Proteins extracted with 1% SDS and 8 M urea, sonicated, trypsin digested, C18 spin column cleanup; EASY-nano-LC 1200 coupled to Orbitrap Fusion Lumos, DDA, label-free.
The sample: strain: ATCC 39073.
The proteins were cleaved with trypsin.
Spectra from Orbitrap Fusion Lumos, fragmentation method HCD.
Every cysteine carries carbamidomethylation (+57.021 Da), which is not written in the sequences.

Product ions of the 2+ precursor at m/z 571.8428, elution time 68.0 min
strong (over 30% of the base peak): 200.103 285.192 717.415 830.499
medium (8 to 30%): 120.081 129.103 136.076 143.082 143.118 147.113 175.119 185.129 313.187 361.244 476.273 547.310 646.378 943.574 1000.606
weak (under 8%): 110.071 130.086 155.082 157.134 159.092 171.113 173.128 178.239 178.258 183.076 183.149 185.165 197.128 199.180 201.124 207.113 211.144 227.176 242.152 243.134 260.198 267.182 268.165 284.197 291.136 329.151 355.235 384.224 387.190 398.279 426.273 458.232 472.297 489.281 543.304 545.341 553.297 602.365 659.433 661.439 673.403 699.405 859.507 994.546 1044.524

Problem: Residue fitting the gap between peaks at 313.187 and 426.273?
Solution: gap=113.086; residue=leucine or isoleucine (L/I); residue mass=113.084

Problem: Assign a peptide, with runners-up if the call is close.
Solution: AAGIIAVADTLK [high, 99%]

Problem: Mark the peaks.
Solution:
mz,ion
129.103,y1-H2O
130.086,y1-NH3
143.082,b2
143.118,int. GI-CO
147.113,y1
157.134,int. IA-CO
171.113,int. GI
185.129,int. IA
199.180,int. II-CO
200.103,b3
227.176,int. II
242.152,int. AGI
260.198,y2
284.197,int. GII
285.192,a4
313.187,b4
355.235,int. AGII
361.244,y3
387.190,int. VADT
398.279,a5
426.273,b5
472.297,y9++
476.273,y4
547.310,y5
646.378,y6
699.405,y7-H2O
717.415,y7
830.499,y8
1000.606,y10

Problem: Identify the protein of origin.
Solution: Copper-exporting P-type ATPase (Moth_1994, Q2RGZ9), residues 646 to 657 (not unique: other genes encoding it, 2).

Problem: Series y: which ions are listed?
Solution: y1, y2, y3, y4, y5, y6, y7, y8, y9 and y10.

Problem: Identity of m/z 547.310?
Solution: m/z 547.310 is y5: the last 5 residues (ADTLK), charge 1+.